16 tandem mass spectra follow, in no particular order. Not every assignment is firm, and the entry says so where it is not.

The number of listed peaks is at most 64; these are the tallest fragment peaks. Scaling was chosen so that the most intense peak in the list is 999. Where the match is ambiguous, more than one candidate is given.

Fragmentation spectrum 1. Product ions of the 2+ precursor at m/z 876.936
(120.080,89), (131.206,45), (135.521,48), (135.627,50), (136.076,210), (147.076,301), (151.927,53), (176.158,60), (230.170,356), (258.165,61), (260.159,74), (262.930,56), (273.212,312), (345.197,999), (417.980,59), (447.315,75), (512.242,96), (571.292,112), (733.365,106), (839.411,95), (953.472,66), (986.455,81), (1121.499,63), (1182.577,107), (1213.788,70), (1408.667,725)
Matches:
* [TMT6plex]-DPEERPTFEYLQ	75%
* none of these	25%
Observed mass: 1751.857 Da
Peak labels: 120.080 Imm-F, 136.076 Imm-Y, 147.076 y_1, 230.170 intact tag, 260.159 y_2, 345.197 b_1, 512.242 int. PEER, 571.292 b_3, 839.411 b_5-NH3, 1182.577 y_9, 1408.667 y_11

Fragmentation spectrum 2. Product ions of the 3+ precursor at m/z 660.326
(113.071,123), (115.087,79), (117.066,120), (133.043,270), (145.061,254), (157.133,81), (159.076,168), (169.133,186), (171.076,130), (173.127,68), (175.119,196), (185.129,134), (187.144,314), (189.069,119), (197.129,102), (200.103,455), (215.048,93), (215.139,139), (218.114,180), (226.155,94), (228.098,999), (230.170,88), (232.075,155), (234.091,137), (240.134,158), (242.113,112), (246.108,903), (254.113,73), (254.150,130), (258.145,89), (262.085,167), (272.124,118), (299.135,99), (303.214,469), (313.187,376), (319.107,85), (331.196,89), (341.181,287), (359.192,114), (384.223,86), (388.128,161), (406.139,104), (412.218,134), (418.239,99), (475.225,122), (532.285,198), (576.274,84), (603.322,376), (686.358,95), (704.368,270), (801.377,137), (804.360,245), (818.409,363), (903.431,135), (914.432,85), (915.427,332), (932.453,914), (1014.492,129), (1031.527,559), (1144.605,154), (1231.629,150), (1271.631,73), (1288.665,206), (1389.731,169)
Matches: unknown
Observed mass: 1977.956 Da

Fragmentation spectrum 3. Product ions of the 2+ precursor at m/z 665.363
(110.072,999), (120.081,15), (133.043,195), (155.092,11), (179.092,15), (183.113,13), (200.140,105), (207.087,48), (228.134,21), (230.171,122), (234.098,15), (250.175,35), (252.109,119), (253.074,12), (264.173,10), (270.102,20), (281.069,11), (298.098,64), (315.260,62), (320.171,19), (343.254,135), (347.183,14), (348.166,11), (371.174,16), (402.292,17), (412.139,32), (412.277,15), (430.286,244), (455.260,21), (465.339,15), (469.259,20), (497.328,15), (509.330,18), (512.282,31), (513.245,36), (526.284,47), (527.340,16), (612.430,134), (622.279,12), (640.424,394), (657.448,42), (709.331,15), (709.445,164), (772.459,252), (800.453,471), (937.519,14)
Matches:
* [TMT6plex]-ISPLC[Carbamidomethyl]HNLF	99%
Elemental formula: C58[13C]4H97N14[15N]O15S
Calculated monoisotopic mass: 1328.7114 Da
Source protein: Tyrosine-protein kinase JAK1 (JAK1, P23458)
Observed mass: 1328.711 Da
Peak labels: 110.072 Imm-H, 120.081 Imm-F, 133.043 Imm-C(cam), 200.140 int. NL-CO, 228.134 int. NL, 230.171 intact tag, 252.109 int. HN, 270.102 int. C[Carbamidomethyl]H-CO, 298.098 int. C[Carbamidomethyl]H, 315.260 a_1, 343.254 b_1, 371.174 int. PLC[Carbamidomethyl], 402.292 a_2, 412.139 int. C[Carbamidomethyl]HN, 412.277 b_2-H2O, 430.286 b_2, 469.259 b_6²⁺, 509.330 b_3-H2O, 513.245 y_4-NH3, 526.284 b_7²⁺, 527.340 b_3, 612.430 a_4, 622.279 int. PLC[Carbamidomethyl]HN, 640.424 b_4, 772.459 a_5, 800.453 b_5, 937.519 b_6

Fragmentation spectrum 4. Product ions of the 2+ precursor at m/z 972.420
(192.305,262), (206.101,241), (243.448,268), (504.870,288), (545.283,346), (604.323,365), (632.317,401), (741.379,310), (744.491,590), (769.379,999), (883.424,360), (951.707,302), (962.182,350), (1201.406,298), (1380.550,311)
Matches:
* [TMT6plex]-GGSGGSHGGGSGFGGESGGSY	60%
* none of these	40%
Observed mass: 1942.825 Da
Peak labels: 545.283 b_5, 604.323 a_6, 632.317 b_6, 741.379 a_7, 769.379 b_7, 883.424 b_9

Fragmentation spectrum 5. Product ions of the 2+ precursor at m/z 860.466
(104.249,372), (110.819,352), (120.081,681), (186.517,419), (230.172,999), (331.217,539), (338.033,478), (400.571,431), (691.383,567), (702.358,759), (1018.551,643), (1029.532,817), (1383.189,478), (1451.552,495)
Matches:
* [TMT6plex]-TNQEVLDFVVGGGR	60%
* none of these	40%
Observed mass: 1718.917 Da
Peak labels: 120.081 Imm-F, 331.217 b_1, 691.383 y_7, 702.358 b_4, 1018.551 y_10, 1029.532 b_7

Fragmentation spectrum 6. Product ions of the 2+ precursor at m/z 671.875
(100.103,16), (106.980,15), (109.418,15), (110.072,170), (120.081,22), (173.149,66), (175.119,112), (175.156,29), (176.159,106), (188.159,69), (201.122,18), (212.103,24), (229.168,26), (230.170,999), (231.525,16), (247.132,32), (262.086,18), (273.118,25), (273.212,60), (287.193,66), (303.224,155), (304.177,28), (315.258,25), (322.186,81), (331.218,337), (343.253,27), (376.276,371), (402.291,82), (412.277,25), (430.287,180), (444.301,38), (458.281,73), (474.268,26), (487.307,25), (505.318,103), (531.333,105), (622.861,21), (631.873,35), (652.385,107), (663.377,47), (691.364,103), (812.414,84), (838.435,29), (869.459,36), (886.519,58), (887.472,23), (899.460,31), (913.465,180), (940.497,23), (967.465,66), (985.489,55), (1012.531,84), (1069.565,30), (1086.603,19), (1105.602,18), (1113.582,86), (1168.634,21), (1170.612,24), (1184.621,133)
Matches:
* [TMT6plex]-TVTC[Carbamidomethyl]FEK[TMT6plex]	99%
Elemental formula: C54[13C]8H101N11[15N]2O17S
Calculated monoisotopic mass: 1341.7368 Da
Source protein: Tyrosine-protein kinase JAK1 (JAK1, P23458)
Observed mass: 1341.735 Da
Peak labels: 120.081 Imm-F, 201.122 int. VT, 230.170 intact tag, 262.086 int. TC[Carbamidomethyl], 303.224 a_1, 331.218 b_1, 376.276 y_1, 402.291 a_2, 412.277 b_2-H2O, 430.287 b_2, 487.307 y_2-H2O, 505.318 y_2, 531.333 b_3, 652.385 y_3, 691.364 b_4, 812.414 y_4, 838.435 b_5, 913.465 y_5, 967.465 b_6, 1012.531 y_6

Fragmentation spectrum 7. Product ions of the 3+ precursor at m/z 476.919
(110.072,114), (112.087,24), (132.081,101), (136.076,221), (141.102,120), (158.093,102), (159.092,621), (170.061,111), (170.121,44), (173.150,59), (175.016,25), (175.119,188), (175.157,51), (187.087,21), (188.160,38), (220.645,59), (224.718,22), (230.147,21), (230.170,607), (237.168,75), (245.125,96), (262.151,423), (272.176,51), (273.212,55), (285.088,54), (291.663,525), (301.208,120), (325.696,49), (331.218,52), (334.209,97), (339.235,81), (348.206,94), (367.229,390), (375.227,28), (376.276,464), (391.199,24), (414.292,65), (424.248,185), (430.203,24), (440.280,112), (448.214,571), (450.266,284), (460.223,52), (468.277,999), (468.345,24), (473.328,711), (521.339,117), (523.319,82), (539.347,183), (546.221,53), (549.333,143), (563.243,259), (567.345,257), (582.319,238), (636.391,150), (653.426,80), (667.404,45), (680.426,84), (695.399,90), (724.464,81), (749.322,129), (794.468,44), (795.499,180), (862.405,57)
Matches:
* [TMT6plex]-HTVLWDGESR	99%
Elemental formula: C60[13C]4H98N17[15N]O19
Calculated monoisotopic mass: 1427.7360 Da
Source protein: Cyclin-G-associated kinase (GAK, O14976)
Observed mass: 1427.735 Da
Peak labels: 110.072 Imm-H, 112.087 Imm-R-NH3, 158.093 y_1-NH3, 159.092 Imm-W, 175.119 y_1, 230.170 intact tag, 245.125 y_2-NH3, 262.151 y_2, 339.235 a_1, 367.229 b_1, 430.203 y_4-H2O, 440.280 a_2, 448.214 y_4, 450.266 b_2-H2O, 468.277 b_2, 539.347 a_3, 549.333 b_3-H2O, 563.243 y_5, 567.345 b_3, 680.426 b_4, 749.322 y_6, 862.405 y_7

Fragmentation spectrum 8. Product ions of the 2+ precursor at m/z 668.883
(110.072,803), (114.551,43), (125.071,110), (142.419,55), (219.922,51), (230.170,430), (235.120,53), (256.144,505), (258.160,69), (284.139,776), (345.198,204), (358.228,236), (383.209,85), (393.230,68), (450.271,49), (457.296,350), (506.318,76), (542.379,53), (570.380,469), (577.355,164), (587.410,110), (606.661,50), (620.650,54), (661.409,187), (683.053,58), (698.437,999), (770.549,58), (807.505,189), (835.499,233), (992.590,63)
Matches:
* [TMT6plex]-QVLQHPWVT	95%
Elemental formula: C60[13C]4H98N15[15N]O15
Calculated monoisotopic mass: 1335.7502 Da
Source protein: Ribosomal protein S6 kinase alpha-1 (RPS6KA1, Q15418)
Observed mass: 1335.751 Da
Peak labels: 110.072 Imm-H, 230.170 intact tag, 235.120 int. HP, 256.144 int. PW-CO, 284.139 int. PW, 358.228 b_1, 383.209 int. PWV, 457.296 b_2, 570.380 b_3, 698.437 b_4, 807.505 a_5, 835.499 b_5

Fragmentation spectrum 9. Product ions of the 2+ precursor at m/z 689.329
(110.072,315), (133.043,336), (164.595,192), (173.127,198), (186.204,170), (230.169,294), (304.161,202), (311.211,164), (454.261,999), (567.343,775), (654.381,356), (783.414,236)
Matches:
* [TMT6plex]-SHLSESC[Carbamidomethyl]SIE	55%
* none of these	45%
Observed mass: 1376.643 Da
Peak labels: 110.072 Imm-H, 133.043 Imm-C(cam), 230.169 intact tag, 454.261 b_2, 567.343 b_3, 654.381 b_4, 783.414 b_5

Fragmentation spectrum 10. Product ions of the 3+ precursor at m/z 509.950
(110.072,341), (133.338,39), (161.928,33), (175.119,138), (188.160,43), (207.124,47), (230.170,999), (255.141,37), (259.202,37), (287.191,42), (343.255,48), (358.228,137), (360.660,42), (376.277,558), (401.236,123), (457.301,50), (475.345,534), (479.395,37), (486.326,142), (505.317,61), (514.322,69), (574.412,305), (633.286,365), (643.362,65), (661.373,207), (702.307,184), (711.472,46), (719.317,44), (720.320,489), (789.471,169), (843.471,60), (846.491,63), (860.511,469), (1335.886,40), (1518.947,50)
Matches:
* [TMT6plex]-QC[Carbamidomethyl]DSPHVVK[TMT6plex]	99%
Elemental formula: C60[13C]8H112N16[15N]2O19S
Calculated monoisotopic mass: 1526.8281 Da
Source protein: Serine/threonine-protein kinase 4 (STK4, Q13043)
Observed mass: 1526.828 Da
Peak labels: 110.072 Imm-H, 230.170 intact tag, 358.228 b_1, 376.277 y_1, 475.345 y_2, 574.412 y_3, 633.286 b_3, 702.307 b_4-H2O, 711.472 y_4, 720.320 b_4

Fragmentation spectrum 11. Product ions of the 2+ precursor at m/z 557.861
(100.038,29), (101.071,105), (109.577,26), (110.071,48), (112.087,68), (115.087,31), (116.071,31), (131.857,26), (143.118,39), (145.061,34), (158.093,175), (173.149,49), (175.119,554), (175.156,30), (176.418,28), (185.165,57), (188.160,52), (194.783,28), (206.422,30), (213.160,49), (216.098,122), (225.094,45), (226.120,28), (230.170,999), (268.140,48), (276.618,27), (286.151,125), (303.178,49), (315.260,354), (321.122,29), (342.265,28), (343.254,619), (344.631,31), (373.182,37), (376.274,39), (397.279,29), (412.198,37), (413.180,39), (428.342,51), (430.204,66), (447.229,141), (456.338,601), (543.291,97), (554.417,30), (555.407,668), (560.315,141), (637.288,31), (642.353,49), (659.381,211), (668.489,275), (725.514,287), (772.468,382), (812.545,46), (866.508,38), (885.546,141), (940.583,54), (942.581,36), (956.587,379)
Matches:
* [TMT6plex]-LIVLGSQR	99%
Elemental formula: C47[13C]4H92N13[15N]O13
Calculated monoisotopic mass: 1113.7073 Da
Source protein: Pyridoxal kinase (PDXK, O00764)
Observed mass: 1113.707 Da
Peak labels: 101.071 Imm-Q, 112.087 Imm-R-NH3, 145.061 int. GS, 158.093 y_1-NH3, 175.119 y_1, 185.165 int. IV-CO, 213.160 int. IV, 216.098 int. SQ, 230.170 intact tag, 286.151 y_2-NH3, 303.178 y_2, 315.260 a_1, 343.254 b_1, 373.182 y_3-NH3, 428.342 a_2, 430.204 y_4-NH3, 447.229 y_4, 456.338 b_2, 543.291 y_5-NH3, 555.407 b_3, 560.315 y_5, 642.353 y_6-NH3, 659.381 y_6, 668.489 b_4, 725.514 b_5, 772.468 y_7, 812.545 b_6

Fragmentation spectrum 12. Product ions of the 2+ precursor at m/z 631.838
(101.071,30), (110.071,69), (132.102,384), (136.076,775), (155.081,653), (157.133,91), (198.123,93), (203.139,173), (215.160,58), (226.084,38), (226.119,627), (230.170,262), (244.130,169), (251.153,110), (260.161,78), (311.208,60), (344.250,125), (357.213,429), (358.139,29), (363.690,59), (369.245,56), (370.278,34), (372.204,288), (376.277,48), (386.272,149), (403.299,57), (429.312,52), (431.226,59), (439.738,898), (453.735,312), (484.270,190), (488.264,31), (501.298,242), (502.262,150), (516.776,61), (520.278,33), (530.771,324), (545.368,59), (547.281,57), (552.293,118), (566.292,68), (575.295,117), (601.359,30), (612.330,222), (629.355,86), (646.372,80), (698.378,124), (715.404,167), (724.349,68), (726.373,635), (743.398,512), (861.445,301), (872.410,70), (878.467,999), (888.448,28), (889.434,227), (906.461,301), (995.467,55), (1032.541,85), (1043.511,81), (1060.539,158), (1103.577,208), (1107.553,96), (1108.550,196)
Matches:
* [TMT6plex]-RDQNYPGAI	99%
Elemental formula: C52[13C]4H88N15[15N]O17
Calculated monoisotopic mass: 1261.6618 Da
Source protein: Protease 1 (P15636)
Observed mass: 1261.661 Da
Peak labels: 101.071 Imm-Q, 132.102 y_1, 136.076 Imm-Y, 155.081 int. PG, 203.139 y_2, 226.119 int. PGA, 230.170 intact tag, 260.161 y_3, 357.213 y_4, 363.690 b_4-NH3²⁺, 372.204 b_4²⁺, 386.272 b_1, 453.735 b_5²⁺, 484.270 b_2-NH3, 501.298 b_2, 502.262 b_6²⁺, 520.278 y_5, 530.771 b_7²⁺, 566.292 b_8²⁺, 601.359 a_3, 612.330 b_3-NH3, 629.355 b_3, 715.404 a_4, 726.373 b_4-NH3, 743.398 b_4, 878.467 a_5, 888.448 b_5-H2O, 889.434 b_5-NH3, 906.461 b_5, 1032.541 a_7, 1043.511 b_7-NH3, 1060.539 b_7

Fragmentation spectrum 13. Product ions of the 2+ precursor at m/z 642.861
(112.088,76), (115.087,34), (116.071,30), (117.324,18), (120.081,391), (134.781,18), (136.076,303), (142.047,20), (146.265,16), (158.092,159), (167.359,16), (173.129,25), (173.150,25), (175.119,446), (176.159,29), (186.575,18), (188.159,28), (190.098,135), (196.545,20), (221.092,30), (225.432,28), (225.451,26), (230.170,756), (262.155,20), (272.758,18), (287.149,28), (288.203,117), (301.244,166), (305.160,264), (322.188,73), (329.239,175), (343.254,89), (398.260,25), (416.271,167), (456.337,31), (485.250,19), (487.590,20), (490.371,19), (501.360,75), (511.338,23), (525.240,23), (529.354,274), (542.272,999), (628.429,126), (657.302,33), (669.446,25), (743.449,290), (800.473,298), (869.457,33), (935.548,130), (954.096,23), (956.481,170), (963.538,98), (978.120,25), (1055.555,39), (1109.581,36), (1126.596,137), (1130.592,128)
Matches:
* [TMT6plex]-VSLVDGYFR	99%
Elemental formula: C57[13C]4H94N13[15N]O16
Calculated monoisotopic mass: 1283.7077 Da
Observed mass: 1283.707 Da
Peak labels: 112.088 Imm-R-NH3, 120.081 Imm-F, 136.076 Imm-Y, 158.092 y_1-NH3, 175.119 y_1, 221.092 int. GY, 230.170 intact tag, 301.244 a_1, 305.160 y_2-NH3, 322.188 y_2, 329.239 b_1, 398.260 b_2-H2O, 416.271 b_2, 485.250 y_3, 501.360 a_3, 511.338 b_3-H2O, 525.240 y_4-NH3, 529.354 b_3, 542.272 y_4, 628.429 b_4, 657.302 y_5, 743.449 b_5, 800.473 b_6, 869.457 y_7, 956.481 y_8, 963.538 b_7

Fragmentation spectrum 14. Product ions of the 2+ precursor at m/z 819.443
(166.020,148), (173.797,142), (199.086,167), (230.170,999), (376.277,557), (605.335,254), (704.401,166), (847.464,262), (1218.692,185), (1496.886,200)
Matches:
* [TMT6plex]-PMFVSPC[Carbamidomethyl]VDK[TMT6plex]	90%
Elemental formula: C68[13C]8H122N14[15N]2O19S2
Calculated monoisotopic mass: 1636.8723 Da
Source protein: Spliceosome associated factor 3, U4/U6 recycling protein (SART3, Q15020)
Observed mass: 1636.871 Da
Peak labels: 230.170 intact tag, 376.277 y_1, 605.335 b_3, 704.401 b_4, 847.464 y_5

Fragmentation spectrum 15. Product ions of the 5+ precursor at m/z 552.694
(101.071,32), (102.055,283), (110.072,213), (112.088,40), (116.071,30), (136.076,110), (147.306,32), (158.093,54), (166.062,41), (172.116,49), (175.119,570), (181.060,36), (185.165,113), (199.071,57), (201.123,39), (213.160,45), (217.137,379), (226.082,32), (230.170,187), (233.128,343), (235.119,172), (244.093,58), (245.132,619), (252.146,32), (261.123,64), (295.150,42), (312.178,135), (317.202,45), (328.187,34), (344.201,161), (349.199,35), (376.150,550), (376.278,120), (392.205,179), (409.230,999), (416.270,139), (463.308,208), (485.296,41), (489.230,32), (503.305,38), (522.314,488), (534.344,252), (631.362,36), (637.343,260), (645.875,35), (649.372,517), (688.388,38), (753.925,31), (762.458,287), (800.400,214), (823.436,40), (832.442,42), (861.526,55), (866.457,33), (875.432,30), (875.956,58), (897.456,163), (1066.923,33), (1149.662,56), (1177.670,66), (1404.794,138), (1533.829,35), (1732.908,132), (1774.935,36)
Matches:
* [TMT6plex]-SVSQGHRPVINEESLPYDIPHR	99%
Elemental formula: C118[13C]4H192N35[15N]O37
Calculated monoisotopic mass: 2758.4354 Da
Source protein: Receptor-interacting serine/threonine-protein kinase 2 (RIPK2, O43353)
Observed mass: 2758.434 Da
Peak labels: 101.071 Imm-Q, 102.055 Imm-E, 110.072 Imm-H, 112.088 Imm-R-NH3, 136.076 Imm-Y, 158.093 y_1-NH3, 175.119 y_1, 185.165 int. VI-CO, 201.123 int. SL, 213.160 int. VI, 226.082 int. NE-H2O, 230.170 intact tag, 233.128 int. PY-CO, 235.119 int. PH, 244.093 int. NE, 261.123 int. PY, 295.150 y_2-NH3, 312.178 y_2, 317.202 b_1, 376.150 int. PYD, 392.205 y_3-NH3, 409.230 y_3, 416.270 b_2, 485.296 b_3-H2O, 503.305 b_3, 522.314 y_4, 631.362 b_4, 637.343 y_5, 645.875 b_10²⁺, 688.388 b_5, 800.400 y_6, 823.436 b_13-NH3²⁺, 866.457 b_14-H2O²⁺, 897.456 y_7, 1149.662 a_9, 1177.670 b_9, 1404.794 b_11, 1533.829 b_12

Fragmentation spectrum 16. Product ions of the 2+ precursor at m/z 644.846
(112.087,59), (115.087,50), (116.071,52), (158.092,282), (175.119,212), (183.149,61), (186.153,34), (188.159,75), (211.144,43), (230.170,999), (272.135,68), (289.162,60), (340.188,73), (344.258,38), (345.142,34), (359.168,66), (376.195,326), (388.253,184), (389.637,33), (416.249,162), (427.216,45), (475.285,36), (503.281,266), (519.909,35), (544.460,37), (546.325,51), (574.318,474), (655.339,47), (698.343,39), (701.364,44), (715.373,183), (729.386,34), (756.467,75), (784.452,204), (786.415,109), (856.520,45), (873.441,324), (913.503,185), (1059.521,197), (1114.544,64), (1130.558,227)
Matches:
* [TMT6plex]-WSAPLESGGR	99%
Elemental formula: C54[13C]4H90N15[15N]O17
Calculated monoisotopic mass: 1287.6774 Da
Source protein: Ephrin type-B receptor 4 (EPHB4, P54760)
Observed mass: 1287.677 Da
Peak labels: 112.087 Imm-R-NH3, 158.092 y_1-NH3, 175.119 y_1, 183.149 int. PL-CO, 211.144 int. PL, 230.170 intact tag, 272.135 y_3-NH3, 289.162 y_3, 340.188 int. PLE, 359.168 y_4-NH3, 376.195 y_4, 388.253 a_1, 416.249 b_1, 427.216 int. PLES, 475.285 a_2, 503.281 b_2, 546.325 a_3, 574.318 b_3, 698.343 y_7-NH3, 715.373 y_7, 784.452 b_5, 786.415 y_8, 873.441 y_9, 913.503 b_6

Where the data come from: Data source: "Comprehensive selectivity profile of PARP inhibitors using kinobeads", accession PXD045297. The sample derives from Homo sapiens. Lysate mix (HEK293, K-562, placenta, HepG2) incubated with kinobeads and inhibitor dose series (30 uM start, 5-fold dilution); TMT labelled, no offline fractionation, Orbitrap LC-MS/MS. Digestion was done with trypsin.